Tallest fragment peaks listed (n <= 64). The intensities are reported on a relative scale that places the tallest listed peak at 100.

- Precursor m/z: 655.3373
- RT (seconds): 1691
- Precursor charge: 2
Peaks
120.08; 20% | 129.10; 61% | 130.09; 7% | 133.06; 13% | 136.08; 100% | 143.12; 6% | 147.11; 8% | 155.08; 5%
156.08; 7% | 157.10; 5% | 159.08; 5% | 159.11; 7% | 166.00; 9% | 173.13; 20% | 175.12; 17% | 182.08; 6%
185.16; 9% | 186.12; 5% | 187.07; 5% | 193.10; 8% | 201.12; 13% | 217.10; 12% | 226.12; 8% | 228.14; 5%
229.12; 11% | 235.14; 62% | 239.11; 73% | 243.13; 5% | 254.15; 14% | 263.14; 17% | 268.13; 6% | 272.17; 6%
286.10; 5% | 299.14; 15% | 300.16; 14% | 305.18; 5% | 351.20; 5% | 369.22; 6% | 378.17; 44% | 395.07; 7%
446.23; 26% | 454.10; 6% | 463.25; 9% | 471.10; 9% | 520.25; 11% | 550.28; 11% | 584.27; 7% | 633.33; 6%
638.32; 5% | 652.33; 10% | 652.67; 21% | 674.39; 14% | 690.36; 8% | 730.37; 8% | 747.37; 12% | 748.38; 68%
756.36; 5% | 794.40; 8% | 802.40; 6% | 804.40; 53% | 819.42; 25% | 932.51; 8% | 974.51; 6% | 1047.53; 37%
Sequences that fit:
1) YVDLAPTSGTSAK (almost certain)
Chemical formula: C57H92N14O21
Share of listed intensity explained: 51%
Bonds covered: 8 of 12
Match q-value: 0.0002
Protein match: Peroxisomal multifunctional enzyme type 2 (HSD17B4, P51659)
Species: Homo sapiens
Precursor neutral mass: 1308.660 Da
Termini: one end was not made by the enzyme
Order not fixed by the main ion series: Y1-V2, P6-T7, G9-T10, S11-A12
Matched peaks: 129.10 = y(1)-H2O | 130.09 = y(1)-NH3 | 136.08 = imm Y | 147.11 = y(1) | 159.08 = int(GT) | 201.12 = y(2)-NH3 | 229.12 = int(DL) | 235.14 = a(2) | 263.14 = b(2) | 300.16 = int(DLA) | 305.18 = y(3) | 378.17 = b(3) | 463.25 = y(5) | 550.28 = y(6) | 633.33 = y(7)-H2O | 730.37 = y(8)-H2O | 748.38 = y(8) | 802.40 = y(9)-NH3 | 819.42 = y(9) | 932.51 = y(10) | 1047.53 = y(11)

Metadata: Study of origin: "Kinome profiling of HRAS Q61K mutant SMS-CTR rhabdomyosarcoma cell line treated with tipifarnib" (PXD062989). The analysed material came from Homo sapiens. Sample details: strain: SMS-CTR; material: rhabdomyosarcoma cell line; genotype: HRAS Q61K mutant; extract: multiplexed kinase inhibitor bead enrichment. Digestion was done with trypsin. Instrument: Q Exactive HF, HCD.